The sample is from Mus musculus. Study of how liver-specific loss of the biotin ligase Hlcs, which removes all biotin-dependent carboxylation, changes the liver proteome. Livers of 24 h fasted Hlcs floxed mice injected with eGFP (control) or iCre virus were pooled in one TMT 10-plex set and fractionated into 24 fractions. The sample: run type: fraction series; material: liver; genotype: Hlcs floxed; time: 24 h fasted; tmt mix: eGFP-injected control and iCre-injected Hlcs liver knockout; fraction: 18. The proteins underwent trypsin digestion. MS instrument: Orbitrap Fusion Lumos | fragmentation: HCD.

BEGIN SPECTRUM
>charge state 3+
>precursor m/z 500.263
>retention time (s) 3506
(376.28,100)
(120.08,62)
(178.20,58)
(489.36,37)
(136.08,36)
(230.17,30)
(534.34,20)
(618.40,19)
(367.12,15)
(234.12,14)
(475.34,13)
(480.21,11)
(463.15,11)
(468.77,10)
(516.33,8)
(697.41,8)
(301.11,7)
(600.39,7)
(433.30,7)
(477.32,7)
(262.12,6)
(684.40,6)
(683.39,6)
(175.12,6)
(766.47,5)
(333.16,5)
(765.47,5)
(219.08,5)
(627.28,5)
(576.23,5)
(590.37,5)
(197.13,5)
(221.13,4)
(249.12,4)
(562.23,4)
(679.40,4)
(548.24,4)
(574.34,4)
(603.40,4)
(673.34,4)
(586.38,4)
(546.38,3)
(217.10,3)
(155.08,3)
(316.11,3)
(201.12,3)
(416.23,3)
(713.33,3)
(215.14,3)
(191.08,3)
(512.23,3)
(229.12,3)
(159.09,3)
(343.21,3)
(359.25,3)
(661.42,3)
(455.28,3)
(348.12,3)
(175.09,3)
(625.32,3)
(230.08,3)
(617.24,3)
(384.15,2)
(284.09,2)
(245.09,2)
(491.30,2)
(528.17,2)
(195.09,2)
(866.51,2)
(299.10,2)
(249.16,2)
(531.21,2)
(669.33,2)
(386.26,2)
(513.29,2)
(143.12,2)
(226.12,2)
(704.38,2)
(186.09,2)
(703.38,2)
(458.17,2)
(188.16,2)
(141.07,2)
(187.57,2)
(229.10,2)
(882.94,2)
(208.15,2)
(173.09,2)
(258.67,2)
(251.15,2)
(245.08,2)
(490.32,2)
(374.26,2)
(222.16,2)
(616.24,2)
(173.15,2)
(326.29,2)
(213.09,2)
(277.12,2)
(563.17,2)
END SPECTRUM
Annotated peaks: y_1 at 376.28; y_2 at 489.36; y_3 at 618.40; y_4 at 765.47; y_5 at 866.51; b_2 at 262.12; b_3 at 333.16; b_5 at 562.23; y_1-NH3 at 359.25; y_3-H2O at 600.39; b_2-NH3 at 245.09; b_6-NH3 at 616.24; a_2 at 234.12; internal AND at 301.11; imm(F) at 120.08; cleaved tag at 230.17
Interpretation: NFANDATFEIK[+229.1629] [near certain]
Elemental formula: C65[13C]4H104N15[15N]O21
Cleavages seen: 8 of 10
Protein: Pyruvate dehydrogenase E1 component subunit alpha, somatic form, mitochondrial (Pdha1, P35486)
Species: Mus musculus